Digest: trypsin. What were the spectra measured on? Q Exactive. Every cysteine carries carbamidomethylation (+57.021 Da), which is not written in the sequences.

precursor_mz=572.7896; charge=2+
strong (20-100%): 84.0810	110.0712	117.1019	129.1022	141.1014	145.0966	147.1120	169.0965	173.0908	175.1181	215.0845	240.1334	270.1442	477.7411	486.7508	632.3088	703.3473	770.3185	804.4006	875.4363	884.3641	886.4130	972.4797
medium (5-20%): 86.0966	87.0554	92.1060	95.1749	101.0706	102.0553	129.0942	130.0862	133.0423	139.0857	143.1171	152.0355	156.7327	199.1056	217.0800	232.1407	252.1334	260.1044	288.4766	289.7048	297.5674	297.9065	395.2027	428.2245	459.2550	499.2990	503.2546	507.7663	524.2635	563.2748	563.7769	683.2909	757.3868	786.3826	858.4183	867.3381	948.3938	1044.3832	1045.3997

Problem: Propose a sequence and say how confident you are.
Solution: TAPATAGFGHSK
Confidence: very strong

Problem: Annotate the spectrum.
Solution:
804.4006 y8
129.1022 y1-H2O
169.0965 int AP
486.7508 y10++
84.0810 imm. K-NH3
141.1014 int AP-CO
875.4363 y9
632.3088 y6
145.0966 a2
477.7411 y10-H2O++
972.4797 y10
703.3473 y7
147.1120 y1
270.1442 b3
240.1334 int APA
173.0908 b2
110.0712 imm. H
786.3826 y8-H2O
563.7769 precursor-H2O++
252.1334 b3-H2O
130.0862 y1-NH3
428.2245 y4
858.4183 y9-NH3

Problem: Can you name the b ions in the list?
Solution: b2 and b3.